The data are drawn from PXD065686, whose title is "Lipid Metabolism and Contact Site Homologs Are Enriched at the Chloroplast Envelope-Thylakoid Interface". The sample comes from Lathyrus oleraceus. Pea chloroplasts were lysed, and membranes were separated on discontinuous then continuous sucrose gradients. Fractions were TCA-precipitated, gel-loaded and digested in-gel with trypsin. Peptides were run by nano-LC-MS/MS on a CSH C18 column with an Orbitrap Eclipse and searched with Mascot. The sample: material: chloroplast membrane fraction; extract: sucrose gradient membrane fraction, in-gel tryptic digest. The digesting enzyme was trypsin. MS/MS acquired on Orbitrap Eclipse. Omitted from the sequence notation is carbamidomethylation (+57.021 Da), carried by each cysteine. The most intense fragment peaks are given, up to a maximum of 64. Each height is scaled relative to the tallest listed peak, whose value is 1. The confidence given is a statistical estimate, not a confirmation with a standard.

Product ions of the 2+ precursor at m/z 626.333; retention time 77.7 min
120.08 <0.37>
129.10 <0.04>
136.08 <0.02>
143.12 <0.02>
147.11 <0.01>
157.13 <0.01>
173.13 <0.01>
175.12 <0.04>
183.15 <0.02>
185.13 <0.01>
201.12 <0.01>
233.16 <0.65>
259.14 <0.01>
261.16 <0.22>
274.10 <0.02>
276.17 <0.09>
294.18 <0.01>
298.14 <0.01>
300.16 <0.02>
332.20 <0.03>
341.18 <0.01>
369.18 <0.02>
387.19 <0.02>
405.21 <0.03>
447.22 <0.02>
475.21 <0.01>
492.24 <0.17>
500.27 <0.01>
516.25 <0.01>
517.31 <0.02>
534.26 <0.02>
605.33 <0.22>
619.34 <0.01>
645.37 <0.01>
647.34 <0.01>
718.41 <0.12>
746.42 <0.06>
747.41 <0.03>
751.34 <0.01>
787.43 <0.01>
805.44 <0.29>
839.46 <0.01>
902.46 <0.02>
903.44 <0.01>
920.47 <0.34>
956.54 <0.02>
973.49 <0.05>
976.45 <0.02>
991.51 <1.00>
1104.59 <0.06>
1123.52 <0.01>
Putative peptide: FLADSLLSETR (confidence 99%)
PTMs: none; Theoretical neutral mass: 1250.6507 Da; Intensity explained: 92%; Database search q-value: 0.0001; Protein match: FAD/NAD(P)-binding oxidoreductase family protein (KIW84_030314, A0A9D4XS06); Location: 198-208; Precursor neutral mass: 1250.651 Da
Peak assignments: 175.12 (y1+), 276.17 (y2+), 405.21 (y3+), 492.24 (y4+), 605.33 (y5+), 718.41 (y6+), 805.44 (y7+), 920.47 (y8+), 991.51 (y9+), 1104.59 (y10+), 261.16 (b2+), 332.20 (b3+), 447.22 (b4+), 534.26 (b5+), 647.34 (b6+), 259.14 (y2-NH3+), 475.21 (y4-NH3+), 787.43 (y7-H2O+), 902.46 (y8-H2O+), 903.44 (y8-NH3+), 973.49 (y9-H2O+), 516.25 (b5-H2O+), 233.16 (a2+), 619.34 (a6+), 157.13 (internal-LA-CO), 173.13 (internal-SL-CO), 185.13 (internal-LA), 201.12 (internal-SL), 274.10 (internal-ADS), 300.16 (internal-LAD), 387.19 (internal-LADS), 120.08 (imm. F)